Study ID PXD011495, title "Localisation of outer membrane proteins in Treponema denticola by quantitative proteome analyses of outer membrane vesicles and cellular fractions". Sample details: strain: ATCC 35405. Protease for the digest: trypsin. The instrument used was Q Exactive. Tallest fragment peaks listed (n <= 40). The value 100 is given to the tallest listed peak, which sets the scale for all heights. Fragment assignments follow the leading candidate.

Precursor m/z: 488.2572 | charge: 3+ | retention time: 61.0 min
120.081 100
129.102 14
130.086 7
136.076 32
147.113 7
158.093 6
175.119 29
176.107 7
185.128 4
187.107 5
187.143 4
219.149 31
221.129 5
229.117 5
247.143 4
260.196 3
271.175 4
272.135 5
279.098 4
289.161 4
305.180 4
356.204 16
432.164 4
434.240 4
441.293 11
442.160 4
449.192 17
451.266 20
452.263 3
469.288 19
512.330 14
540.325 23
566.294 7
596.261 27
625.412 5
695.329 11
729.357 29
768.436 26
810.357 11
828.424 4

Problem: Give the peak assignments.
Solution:
175.119	y1+
289.161	y2+
449.192	y3+
596.261	y4+
695.329	y5+
810.357	y6+
356.204	b3+
469.288	b4+
540.325	b5+
768.436	b7+
158.093	y1-NH3+
272.135	y2-NH3+
432.164	y3-NH3+
452.263	b4-NH3+
441.293	a4+
512.330	a5+
185.128	int(LA)
219.149	int(VF-CO)
229.117	int(LD)
247.143	int(VF)
120.081	imm. F

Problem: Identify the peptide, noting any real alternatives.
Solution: RAQLALDVFC[Carbamidomethyl]NR
Match confidence: 99%

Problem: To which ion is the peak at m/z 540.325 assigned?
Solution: It is b5+ at m/z 540.325: the first 5 residues (RAQLA), charge 1+.